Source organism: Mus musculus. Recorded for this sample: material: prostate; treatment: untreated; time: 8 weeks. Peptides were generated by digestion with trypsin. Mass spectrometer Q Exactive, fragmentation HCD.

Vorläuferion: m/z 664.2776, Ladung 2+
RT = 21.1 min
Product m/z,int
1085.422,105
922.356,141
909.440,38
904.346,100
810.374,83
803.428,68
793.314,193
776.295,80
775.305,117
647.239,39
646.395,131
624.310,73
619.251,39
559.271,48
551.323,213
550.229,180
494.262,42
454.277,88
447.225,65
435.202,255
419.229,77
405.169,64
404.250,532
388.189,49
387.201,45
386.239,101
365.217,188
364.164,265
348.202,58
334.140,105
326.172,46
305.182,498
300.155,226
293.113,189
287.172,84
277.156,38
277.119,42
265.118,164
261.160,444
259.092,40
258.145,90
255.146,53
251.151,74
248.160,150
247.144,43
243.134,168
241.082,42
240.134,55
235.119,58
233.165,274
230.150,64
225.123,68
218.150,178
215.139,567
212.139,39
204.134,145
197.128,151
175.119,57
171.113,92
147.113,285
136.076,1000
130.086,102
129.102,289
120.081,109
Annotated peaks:
- y1 +K, 147.113
- y2 +G, 204.134
- y3 +C[+57.0215], 364.164
- y4 +A, 435.202
- y5 +D, 550.229
- y7 +EN, 793.314
- y8 +E, 922.356
- y9 +Y, 1085.422
- b2 +EL, 243.134
- y1-H2O, 129.102
- y1-NH3, 130.086
- y6-NH3, 647.239
- y7-H2O, 775.305
- y8-H2O, 904.346
- b2-H2O, 225.123
- b3-H2O, 388.189
- a2, 215.139
- EE-H2O internal, 241.082
- EE internal, 259.092
- YE-CO internal, 265.118
- LY internal, 277.156
- YE internal, 293.113
- immonium Y, 136.076
Hits:
#1 ELYEENDAC[+57.0215]GK	very strong
Molecular formula: C54H82N14O23S
Mass error: +0.6 ppm
Matched intensity: 48%